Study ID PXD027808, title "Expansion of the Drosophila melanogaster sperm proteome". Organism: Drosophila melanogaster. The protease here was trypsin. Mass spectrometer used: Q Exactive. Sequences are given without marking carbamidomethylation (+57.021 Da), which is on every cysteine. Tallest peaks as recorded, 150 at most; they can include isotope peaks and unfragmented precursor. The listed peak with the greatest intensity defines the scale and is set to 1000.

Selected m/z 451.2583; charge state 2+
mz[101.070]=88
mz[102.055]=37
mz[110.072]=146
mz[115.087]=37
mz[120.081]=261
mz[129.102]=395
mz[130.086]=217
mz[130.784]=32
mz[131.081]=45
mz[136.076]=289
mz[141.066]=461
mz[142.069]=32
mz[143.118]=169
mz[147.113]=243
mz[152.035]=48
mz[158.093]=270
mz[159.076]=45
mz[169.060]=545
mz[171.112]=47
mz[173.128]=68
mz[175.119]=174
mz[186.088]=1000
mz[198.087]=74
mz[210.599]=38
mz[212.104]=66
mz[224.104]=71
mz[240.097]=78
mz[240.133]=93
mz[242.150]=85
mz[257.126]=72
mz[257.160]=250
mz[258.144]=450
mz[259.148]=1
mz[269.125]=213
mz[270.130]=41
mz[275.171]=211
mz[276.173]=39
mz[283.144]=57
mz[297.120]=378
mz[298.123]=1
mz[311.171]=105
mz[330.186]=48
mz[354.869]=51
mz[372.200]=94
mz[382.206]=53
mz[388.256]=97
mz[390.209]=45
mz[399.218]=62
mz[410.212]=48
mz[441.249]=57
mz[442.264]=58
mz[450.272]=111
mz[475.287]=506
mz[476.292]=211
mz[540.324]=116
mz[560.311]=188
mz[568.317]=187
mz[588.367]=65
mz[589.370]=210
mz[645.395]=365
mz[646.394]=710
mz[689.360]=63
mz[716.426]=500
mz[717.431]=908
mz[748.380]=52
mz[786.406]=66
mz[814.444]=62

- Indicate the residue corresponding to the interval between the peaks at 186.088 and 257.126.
  The spacing of 71.038 matches alanine (A), whose residue mass is 71.037.

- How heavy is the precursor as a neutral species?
  900.502 Da, calculated as (m/z − 1.00728) × 2.

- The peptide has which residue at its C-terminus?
  Residue: lysine (K).

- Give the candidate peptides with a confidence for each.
  * ANAGLSLQK - high

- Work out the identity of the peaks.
  101.070 is imm(Q), 129.102 is y1-H2O, 130.086 is y1-NH3, 143.118 is GL-CO internal, 147.113 is y1, 158.093 is a2, 169.060 is b2-NH3, 171.112 is GL internal, 186.088 is b2, 240.097 is b3-NH3, 242.150 is LQ internal, 257.126 is b3, 257.160 is y2-H2O, 258.144 is y2-NH3, 259.148 is y2-NH3 M+1, 275.171 is y2, 276.173 is y2 M+1, 297.120 is b4-NH3, 298.123 is b4-NH3 M+1, 388.256 is y3, 442.264 is LSLQ internal, 475.287 is y4, 476.292 is y4 M+1, 588.367 is y5, 645.395 is y6, 716.426 is y7

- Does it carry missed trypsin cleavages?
  No site was missed.

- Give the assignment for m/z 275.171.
  The signal at m/z 275.171 is annotated y2: the last 2 residues (QK), charge 1+.

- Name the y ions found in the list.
  y1, y2, y3, y4, y5, y6 and y7.

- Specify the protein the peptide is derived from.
  GH11706p (Dmel\CG14355, Q9VFM5), residues 83 to 91.